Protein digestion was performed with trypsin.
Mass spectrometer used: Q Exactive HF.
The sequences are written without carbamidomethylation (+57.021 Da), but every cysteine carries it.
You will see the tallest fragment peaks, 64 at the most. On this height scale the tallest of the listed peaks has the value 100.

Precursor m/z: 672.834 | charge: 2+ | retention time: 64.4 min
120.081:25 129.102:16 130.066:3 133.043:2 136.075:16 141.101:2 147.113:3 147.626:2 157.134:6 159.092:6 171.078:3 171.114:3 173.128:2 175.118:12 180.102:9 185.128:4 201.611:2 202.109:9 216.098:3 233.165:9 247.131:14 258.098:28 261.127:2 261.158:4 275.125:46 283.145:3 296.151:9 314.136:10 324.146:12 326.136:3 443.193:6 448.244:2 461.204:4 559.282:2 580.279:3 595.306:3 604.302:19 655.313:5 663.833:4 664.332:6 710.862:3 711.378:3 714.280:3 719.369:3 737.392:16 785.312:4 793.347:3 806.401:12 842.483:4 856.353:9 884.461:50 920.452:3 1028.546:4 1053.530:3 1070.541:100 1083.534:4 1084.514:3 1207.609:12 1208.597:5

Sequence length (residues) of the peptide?
It has 10 residues.

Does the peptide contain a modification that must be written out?
None.

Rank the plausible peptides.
{"HHWFSLFNTR": "confident"}

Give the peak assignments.
mz,ion
175.118,y1
737.392,y6
884.461,y7
1070.541,y8
1207.609,y9
604.302,y9(2+)
275.125,b2
461.204,b3
443.193,b3-H2O
247.131,a2
663.833,precursor-H2O(2+)
216.098,int(NT)
233.165,int(LF-CO)
261.158,int(LF)
296.151,int(HW-CO)
324.146,int(HW)
120.081,F immonium
159.092,W immonium
664.332,precursor-H2O(2+) M+1

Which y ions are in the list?
y1, y6, y7, y8 and y9.

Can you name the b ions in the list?
b2 and b3.